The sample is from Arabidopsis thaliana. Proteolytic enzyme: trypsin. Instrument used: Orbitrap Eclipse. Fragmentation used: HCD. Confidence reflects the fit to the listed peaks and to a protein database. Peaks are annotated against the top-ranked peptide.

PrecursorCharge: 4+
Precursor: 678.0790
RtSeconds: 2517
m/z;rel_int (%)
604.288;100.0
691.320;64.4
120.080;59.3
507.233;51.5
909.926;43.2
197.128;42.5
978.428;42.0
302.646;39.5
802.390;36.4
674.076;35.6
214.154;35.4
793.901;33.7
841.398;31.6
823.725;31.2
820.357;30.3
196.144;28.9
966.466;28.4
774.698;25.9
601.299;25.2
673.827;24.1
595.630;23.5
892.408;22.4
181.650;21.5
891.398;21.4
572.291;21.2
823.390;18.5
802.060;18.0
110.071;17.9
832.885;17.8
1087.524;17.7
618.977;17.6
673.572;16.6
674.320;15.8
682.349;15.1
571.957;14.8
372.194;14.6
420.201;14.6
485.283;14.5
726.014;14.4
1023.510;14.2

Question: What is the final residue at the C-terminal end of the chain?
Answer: Arginine, symbol R.

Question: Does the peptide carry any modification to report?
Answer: Yes. On the peptide: oxidation on M4.

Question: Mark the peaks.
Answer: y3 +MNR = 420.20, y4 +S = 507.23, y5 +P = 604.29, y5^2+ = 302.65, y6 +S = 691.32, y7 +E = 820.36, y8 +A = 891.40, y9 +S = 978.43, y15^2+ = 841.40, y16^2+ +H = 909.93, y17^2+ +L = 966.47, y18^3+ +L = 682.35, y19^2+ +E = 1087.52, y21^3+ +FM[+15.9949] = 823.39, y15-NH3^2+ = 832.89, b3-NH3 = 372.19, b5-CH4SO = 601.30, b13-NH3^2+ = 793.90, a2 = 214.15, p-H2O^4+ = 673.57, p-NH3^4+ = 673.83, imm(H) = 110.07, imm(F) = 120.08, p-NH3^4+ iso1 = 674.08, y21^3+ iso1 = 823.73, y8 iso1 = 892.41

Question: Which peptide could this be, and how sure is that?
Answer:
1. QLFM[+15.9949]ELLHQRPGHQSAESPSMNR - almost certain

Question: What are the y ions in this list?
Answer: y3, y4, y5, y6, y7, y8, y9, y15, y16, y17, y18, y19 and y21.

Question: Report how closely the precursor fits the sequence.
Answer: Taking 678.0801 as the calculated m/z, the error equals -1.6 ppm.

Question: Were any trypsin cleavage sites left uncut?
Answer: There are none.

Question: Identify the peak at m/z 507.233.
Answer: m/z 507.233 is assigned as y4, that is, the last 4 residues (SMNR), charge 1+.